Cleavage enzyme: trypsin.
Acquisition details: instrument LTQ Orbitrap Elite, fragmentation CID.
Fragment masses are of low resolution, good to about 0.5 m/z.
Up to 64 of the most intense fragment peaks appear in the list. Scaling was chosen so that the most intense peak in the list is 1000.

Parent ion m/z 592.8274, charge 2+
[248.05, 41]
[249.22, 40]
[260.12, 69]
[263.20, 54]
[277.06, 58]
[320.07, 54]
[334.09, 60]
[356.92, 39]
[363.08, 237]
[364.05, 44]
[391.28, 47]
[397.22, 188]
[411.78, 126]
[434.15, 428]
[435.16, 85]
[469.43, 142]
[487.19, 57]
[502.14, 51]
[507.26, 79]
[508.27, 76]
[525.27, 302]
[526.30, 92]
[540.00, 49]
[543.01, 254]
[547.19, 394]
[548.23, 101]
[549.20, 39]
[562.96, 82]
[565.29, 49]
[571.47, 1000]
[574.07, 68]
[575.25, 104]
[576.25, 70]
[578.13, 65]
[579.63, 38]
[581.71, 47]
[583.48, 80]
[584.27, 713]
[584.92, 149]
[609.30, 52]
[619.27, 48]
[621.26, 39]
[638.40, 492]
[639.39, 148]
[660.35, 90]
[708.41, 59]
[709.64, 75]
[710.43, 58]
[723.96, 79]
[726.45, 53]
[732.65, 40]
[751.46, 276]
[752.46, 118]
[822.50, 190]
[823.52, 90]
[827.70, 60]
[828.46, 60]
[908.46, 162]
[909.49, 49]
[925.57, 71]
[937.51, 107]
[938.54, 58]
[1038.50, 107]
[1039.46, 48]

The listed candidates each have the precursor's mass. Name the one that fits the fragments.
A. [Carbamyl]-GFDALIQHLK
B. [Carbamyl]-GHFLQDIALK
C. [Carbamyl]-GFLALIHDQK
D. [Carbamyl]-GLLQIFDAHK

Answer: A
Looking at matched b and y ions, we get 18 for A, 4 for B, 5 for C and 2 for D.

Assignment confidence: 90%
Peaks accounted for: 584.27 is p-H2O 2+; 638.40 is y5; 434.15 is b4; 547.19 is b5; 525.27 is y4; 751.46 is y6; 543.01 is y9 2+; 363.08 is b3; 822.50 is y7; 397.22 is y3; 908.46 is b8-NH3; 639.39 is y5 isotope; 469.43 is y8 2+; 411.78 is y7 2+; 752.46 is y6 isotope; 937.51 is y8; 1038.50 is b9; 548.23 is b5 isotope; 526.30 is y4 isotope; 660.35 is b6; 823.52 is y7 isotope; 435.16 is b4 isotope; 507.26 is y4-H2O; 260.12 is y2; 938.54 is y8 isotope; 909.49 is b8-NH3 isotope; 1039.46 is b9 isotope; 364.05 is b3 isotope; 248.05 is b2; 621.26 is y5-NH3